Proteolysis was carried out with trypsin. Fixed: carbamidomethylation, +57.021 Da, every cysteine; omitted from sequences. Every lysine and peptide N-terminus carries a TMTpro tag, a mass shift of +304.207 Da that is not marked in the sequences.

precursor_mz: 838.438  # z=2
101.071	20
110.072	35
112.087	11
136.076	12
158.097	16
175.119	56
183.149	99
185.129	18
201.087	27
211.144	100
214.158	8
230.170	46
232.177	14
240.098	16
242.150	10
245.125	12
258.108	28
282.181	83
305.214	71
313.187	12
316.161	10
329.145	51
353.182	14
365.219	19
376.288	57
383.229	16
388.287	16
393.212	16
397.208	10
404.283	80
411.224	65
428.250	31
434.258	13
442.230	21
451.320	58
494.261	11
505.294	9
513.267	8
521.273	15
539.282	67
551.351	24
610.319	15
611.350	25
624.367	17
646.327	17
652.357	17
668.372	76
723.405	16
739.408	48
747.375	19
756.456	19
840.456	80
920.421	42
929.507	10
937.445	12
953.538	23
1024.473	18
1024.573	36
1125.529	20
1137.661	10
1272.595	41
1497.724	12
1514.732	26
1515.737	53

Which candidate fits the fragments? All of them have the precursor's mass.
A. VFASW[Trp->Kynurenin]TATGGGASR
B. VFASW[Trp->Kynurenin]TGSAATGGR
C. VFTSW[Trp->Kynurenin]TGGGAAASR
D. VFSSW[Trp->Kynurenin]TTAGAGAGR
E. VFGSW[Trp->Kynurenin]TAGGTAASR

C, peptide VFTSW[Trp->Kynurenin]TGGGAAASR.

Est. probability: 90%
Peak identities:
| m/z | ion |
|---|---|
| 175.119 | y1 +R |
| 646.327 | y8 |
| 747.375 | y9 +T |
| 937.445 | y10 +W[Trp->Kynurenin] |
| 1024.473 | y11 +S |
| 1125.529 | y12 +T |
| 1272.595 | y13 +F |
| 404.283 | b1 +V |
| 551.351 | b2 +F |
| 929.507 | b5 +TSW[Trp->Kynurenin] |
| 245.125 | y2-NH3 |
| 316.161 | y3-NH3 |
| 920.421 | y10-NH3 |
| 376.288 | a1 |
| 112.087 | immonium R-NH3 |
| 305.214 | tag ion |